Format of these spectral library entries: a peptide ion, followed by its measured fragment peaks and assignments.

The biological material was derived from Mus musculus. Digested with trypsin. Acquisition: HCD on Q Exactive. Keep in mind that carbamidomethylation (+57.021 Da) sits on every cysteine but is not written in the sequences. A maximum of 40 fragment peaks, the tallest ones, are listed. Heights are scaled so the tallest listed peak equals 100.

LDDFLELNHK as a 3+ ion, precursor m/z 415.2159
86.0968	100	Imm-L/I
91.7795	4	?
91.7846	6	?
100.1123	14	?
102.0553	5	Imm-E
104.0530	5	?
110.0717	8	Imm-H
120.0807	75	Imm-F
129.1025	11	y(1)-H2O
130.0862	4	y(1)-NH3
136.0759	4	?
147.1124	13	y(1)
183.1125	6	?
185.1644	17	?
201.1223	5	a(2)
213.1594	9	?
219.1487	35	?
229.1181	4	b(2)
231.0608	7	int. DD
233.1646	9	int. FL-CO
235.1066	12	?
247.1435	10	?
261.1599	4	int. FL
262.1365	5	?
284.1704	5	y(2)
344.1449	7	b(3)
359.1920	48	?
378.1283	9	int. DDF
381.1871	5	y(3)-NH3
398.2144	7	y(3)
450.7496	5	y(7) 2+
472.2771	10	?
504.2858	6	?
511.2981	8	y(4)
565.7813	4	y(9) 2+
585.3575	22	?
617.3679	9	?
640.3367	16	y(5)
732.4291	11	?
753.4240	7	y(6)
Estimated confidence: 99%

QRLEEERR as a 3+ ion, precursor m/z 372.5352
84.0450	25	Imm-E-H2O
84.0813	32	?
86.0969	79	Imm-L/I
91.0579	19	?
102.0554	20	Imm-E
110.0718	11	?
112.0871	20	Imm-R-NH3
129.0544	8	?
129.1022	25	?
130.0864	10	?
136.0755	8	?
147.1127	15	?
166.1135	44	y(2) 2+
175.1189	37	y(1)
230.6347	100	y(3) 2+
268.1393	11	b(2)-NH3
281.1425	8	?
285.0096	25	?
286.0092	33	?
286.1505	10	y(4)-H2O 2+
287.0063	23	?
295.1557	26	y(4) 2+
350.1880	11	?
355.0698	16	?
355.1980	16	?
356.0702	42	?
357.0671	45	?
360.8558	22	?
366.5315	42	parent-H2O 3+
366.8622	53	parent-NH3 3+
416.2170	22	y(6) 2+
460.7338	8	?
471.2432	8	b(7) 2+
480.2496	12	?
527.2930	13	b(4)
541.2733	8	?
545.3022	8	?
572.3526	10	?
631.3016	16	?
656.3329	20	b(5)
Estimated confidence: 98%

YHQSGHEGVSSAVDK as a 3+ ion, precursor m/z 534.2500
129.1021	16	y(1)-H2O
130.0859	16	y(1)-NH3
136.0754	27	Imm-Y
143.1177	32	?
147.1129	31	y(1)
157.0970	16	?
175.1060	16	?
175.1192	38	?
185.1657	23	?
213.1592	16	?
246.1561	15	?
262.1393	20	y(2)
273.1342	16	a(2)
301.1295	52	b(2)
304.1521	25	?
341.6552	25	?
355.6544	31	b(6) 2+
393.6595	19	?
410.1247	25	?
420.1744	34	b(7) 2+
429.1912	17	b(3)
432.2457	17	y(4)
479.8936	25	y(14) 3+
480.2307	34	y(14) 3+ iso1
506.2374	22	y(10)-NH3 2+
506.6923	28	?
515.1996	25	?
515.7006	39	?
516.3039	100	?
523.2467	17	?
524.2072	31	?
525.7049	29	?
541.7410	19	b(10) 2+
606.3148	19	y(6)
612.2712	16	?
620.2849	24	?
642.2992	42	y(13)-NH3 2+
762.3950	24	y(8)
895.4493	20	?
1253.4106	18	?
Estimated confidence: 99%